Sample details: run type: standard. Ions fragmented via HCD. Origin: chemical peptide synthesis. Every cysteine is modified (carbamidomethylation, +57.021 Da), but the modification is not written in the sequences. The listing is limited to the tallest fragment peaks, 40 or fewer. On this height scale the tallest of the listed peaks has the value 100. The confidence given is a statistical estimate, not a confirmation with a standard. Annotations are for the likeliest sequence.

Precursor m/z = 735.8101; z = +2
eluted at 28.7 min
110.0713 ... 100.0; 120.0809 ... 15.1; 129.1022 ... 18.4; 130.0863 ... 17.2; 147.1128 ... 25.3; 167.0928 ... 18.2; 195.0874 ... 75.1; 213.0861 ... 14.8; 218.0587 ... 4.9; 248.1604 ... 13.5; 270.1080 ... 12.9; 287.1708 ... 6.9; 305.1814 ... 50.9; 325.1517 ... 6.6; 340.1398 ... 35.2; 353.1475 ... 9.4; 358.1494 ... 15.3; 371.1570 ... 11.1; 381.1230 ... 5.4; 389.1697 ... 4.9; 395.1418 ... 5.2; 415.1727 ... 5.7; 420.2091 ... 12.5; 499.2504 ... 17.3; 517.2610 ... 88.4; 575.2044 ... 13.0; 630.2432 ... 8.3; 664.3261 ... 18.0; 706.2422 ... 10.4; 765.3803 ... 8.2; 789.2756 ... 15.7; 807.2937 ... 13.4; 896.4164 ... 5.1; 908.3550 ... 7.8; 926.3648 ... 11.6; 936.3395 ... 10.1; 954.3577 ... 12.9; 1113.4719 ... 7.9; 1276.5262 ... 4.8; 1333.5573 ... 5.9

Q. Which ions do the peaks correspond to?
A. [(110.0713, "imm. H"), (517.2610, "y(5)"), (195.0874, "b(2)"), (305.1814, "y(3)"), (340.1398, "b(3)-H2O"), (147.1128, "y(1)"), (129.1022, "y(1)-H2O"), (167.0928, "a(2)"), (664.3261, "y(6)"), (499.2504, "y(5)-H2O"), (130.0863, "y(1)-NH3"), (789.2756, "b(7)-H2O"), (358.1494, "b(3)"), (120.0809, "imm. F"), (213.0861, "PD internal"), (248.1604, "y(2)"), (807.2937, "b(7)"), (575.2044, "b(5)"), (270.1080, "PDG internal"), (954.3577, "b(8)"), (420.2091, "y(4)"), (926.3648, "a(8)"), (371.1570, "PDGT internal"), (706.2422, "b(6)"), (936.3395, "b(8)-H2O"), (765.3803, "y(7)"), (1113.4719, "y(10)"), (287.1708, "y(3)-H2O"), (1333.5573, "y(12)"), (415.1727, "b(4)"), (381.1230, "YGC internal"), (395.1418, "b(7)-H2O 2+"), (896.4164, "y(8)"), (218.0587, "GC internal"), (1276.5262, "y(11)")]

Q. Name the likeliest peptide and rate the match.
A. HGYGCMTFPDGTK
Confidence: 99%
Alternative assignments: none